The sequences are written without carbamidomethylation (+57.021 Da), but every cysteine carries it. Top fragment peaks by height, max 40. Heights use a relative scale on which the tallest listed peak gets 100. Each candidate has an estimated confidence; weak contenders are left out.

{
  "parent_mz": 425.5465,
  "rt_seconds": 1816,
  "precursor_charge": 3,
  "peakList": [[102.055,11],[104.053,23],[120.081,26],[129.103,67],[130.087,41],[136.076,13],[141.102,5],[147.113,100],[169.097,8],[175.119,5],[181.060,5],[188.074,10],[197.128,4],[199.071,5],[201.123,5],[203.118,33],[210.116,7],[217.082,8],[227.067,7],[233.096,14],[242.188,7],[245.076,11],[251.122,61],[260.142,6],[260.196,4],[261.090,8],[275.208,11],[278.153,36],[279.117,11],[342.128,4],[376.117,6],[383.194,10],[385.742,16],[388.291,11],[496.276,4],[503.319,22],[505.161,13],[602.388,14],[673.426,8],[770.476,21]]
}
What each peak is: [(147.113, "y1 +K"), (275.208, "y2 +K"), (388.291, "y3 +I"), (503.319, "y4 +D"), (602.388, "y5 +V"), (673.426, "y6 +A"), (770.476, "y7 +P"), (385.742, "y7++"), (261.090, "b2 +ME"), (376.117, "b3 +D"), (505.161, "b4 +E"), (129.103, "y1-H2O"), (130.087, "y1-NH3"), (233.096, "a2"), (141.102, "internal-PA-CO"), (169.097, "internal-PA"), (217.082, "internal-ED-CO"), (227.067, "internal-ED-H2O"), (242.188, "internal-IK"), (245.076, "internal-ED"), (342.128, "internal-DEP"), (383.194, "internal-PAVD"), (496.276, "internal-PAVDI"), (102.055, "imm. E"), (104.053, "imm. M")]
Putative IDs: {"MEDEPAVDIKK": 0.99}
PTMs: none; Theoretical neutral mass: 1273.6224 Da; Cleavages seen: 9 of 10; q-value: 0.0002; Protein match: Glutamate 2,3-aminomutase (eam, Q185C5); Taxon: Clostridioides difficile; Stretches of unproven order: M1-E2

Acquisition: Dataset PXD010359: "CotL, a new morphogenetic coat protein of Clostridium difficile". Sample origin: Clostridioides difficile 630. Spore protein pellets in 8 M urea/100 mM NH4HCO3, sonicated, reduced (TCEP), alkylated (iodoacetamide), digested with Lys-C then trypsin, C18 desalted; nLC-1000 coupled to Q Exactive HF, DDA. Conditions of this sample: strain: 630; material: spores; extract: total spore proteins, urea 8 M. Protease: trypsin. How were the spectra acquired? On Q Exactive HF, using HCD.